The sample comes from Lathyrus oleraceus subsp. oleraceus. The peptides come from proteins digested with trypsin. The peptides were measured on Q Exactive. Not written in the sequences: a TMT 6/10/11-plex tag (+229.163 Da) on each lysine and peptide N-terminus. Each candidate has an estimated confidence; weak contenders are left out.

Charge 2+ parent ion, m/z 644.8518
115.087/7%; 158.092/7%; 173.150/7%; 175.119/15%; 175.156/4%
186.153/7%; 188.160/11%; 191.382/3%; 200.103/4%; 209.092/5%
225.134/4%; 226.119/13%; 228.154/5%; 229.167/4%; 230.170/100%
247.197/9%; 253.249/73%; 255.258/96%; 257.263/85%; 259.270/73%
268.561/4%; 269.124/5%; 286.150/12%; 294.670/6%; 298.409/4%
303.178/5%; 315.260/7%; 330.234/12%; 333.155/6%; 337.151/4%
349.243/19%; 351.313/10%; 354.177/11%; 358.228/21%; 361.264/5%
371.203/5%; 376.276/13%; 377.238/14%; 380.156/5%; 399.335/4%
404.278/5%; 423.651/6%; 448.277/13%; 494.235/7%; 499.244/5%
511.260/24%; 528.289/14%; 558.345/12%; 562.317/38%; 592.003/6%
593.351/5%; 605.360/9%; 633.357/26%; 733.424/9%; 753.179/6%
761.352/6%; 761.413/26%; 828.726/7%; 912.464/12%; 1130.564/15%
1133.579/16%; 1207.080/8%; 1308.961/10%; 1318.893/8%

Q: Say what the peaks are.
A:
mz,ion
175.119,y1 +R
303.178,y2 +Q
528.289,y4 +PQ
912.464,y8
377.238,b1 +F
448.277,b2 +A
562.317,b3 +N
633.357,b4 +A
761.413,b5 +Q
158.092,y1-NH3
286.150,y2-NH3
511.260,y4-NH3
349.243,a1
605.360,a4
733.424,a5
354.177,internal QPQ
230.170,whole tag

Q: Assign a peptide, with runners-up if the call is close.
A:
- FANAQPQQR (very high)

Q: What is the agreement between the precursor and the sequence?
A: Since the calculated m/z is 644.8516, the error works out to +0.3 ppm.

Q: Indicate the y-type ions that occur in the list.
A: y1, y2, y4 and y8.

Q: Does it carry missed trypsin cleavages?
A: The peptide contains none.

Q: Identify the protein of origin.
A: Provicilin (P02855, Pisum sativum), residues 249 to 257; number of other genes with the same peptide: 5.